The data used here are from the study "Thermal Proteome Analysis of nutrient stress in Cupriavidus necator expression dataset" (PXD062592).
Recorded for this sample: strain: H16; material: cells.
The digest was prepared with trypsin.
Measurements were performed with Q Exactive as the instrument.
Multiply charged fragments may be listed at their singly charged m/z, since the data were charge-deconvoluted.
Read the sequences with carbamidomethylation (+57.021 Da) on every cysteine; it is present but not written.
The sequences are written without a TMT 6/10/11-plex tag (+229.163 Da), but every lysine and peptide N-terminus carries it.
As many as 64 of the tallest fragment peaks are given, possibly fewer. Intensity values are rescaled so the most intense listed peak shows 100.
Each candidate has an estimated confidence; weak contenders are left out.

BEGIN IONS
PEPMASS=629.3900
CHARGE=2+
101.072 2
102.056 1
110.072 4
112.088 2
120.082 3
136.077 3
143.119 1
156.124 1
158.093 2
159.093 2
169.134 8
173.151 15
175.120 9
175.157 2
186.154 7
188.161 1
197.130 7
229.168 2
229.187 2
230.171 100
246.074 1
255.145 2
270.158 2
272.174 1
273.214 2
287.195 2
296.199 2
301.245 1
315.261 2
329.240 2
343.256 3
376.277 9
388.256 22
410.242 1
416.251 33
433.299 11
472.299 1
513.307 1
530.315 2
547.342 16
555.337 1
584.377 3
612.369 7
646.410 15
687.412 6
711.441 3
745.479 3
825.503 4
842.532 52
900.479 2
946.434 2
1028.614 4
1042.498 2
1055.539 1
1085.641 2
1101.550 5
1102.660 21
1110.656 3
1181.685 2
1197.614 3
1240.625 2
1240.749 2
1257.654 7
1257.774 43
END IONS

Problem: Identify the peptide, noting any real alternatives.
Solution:
  WPVVNGK - 99%

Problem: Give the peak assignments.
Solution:
tag ion: 230.171
y6: 842.532
parent: 1257.774
b1: 416.251
a1: 388.256
y3: 547.342
y4: 646.410
y2: 433.299
y1: 376.277
b3: 612.369
y6-NH3: 825.503
y5: 745.479
b4: 711.441
a3: 584.377
Imm-W: 159.093
PVV internal: 296.199
y3-NH3: 530.315
b2: 513.307
PVVN internal: 410.242

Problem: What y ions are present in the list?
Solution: y1, y2, y3, y4, y5 and y6.

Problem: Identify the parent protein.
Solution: Periplasmic nitrate reductase (napA, P39185), residues 661 to 667.

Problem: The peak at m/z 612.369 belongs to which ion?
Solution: The peak at m/z 612.369 comes from b3, that is, the first 3 residues (WPV), charge 1+.